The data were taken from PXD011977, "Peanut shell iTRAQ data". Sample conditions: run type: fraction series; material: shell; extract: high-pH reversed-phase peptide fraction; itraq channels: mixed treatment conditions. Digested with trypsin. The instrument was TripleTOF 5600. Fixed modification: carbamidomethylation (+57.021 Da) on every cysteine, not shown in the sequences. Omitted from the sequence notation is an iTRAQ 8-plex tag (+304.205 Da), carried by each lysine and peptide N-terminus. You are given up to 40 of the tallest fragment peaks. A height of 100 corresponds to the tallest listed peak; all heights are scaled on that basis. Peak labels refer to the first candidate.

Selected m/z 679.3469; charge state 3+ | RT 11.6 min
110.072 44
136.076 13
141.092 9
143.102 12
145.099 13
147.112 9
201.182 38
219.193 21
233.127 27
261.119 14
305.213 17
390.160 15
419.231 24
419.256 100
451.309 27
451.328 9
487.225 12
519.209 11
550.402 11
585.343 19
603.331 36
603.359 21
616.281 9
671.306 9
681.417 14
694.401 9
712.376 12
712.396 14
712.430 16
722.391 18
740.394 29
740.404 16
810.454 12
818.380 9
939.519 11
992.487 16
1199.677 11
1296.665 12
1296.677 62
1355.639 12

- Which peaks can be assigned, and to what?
  y(1) +K at 451.309, y(3) +MV at 681.417, y(4) +E at 810.454, y(5) +E at 939.519, y(8) +PPY at 1296.677, b(1) +N at 419.256, b(3) +PS at 603.331, b(4) +H at 740.404, b(5)++ +P at 419.231, b(9) at 1355.639, b(4)-H2O at 722.391, a(4) at 712.396, internal-PY-CO at 233.127, internal-PY at 261.119, internal-PYE at 390.160, imm. H at 110.072, imm. Y at 136.076, intact tag at 305.213

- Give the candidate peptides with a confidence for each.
  NPSHPPYEEMVK (confidence 0.99)

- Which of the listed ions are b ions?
  b1, b3, b4, b5 and b9.

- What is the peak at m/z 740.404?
  m/z 740.404 represents b(4), namely the first 4 residues (NPSH), charge 1+.

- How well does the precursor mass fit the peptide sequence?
  The deviation from the calculated m/z of 679.3625 is -23.0 ppm.

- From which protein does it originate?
  H15 domain-containing protein (Ahy_A06g026377, A0A445CKB3), residues 55 to 66; number of other genes with the same peptide: 1.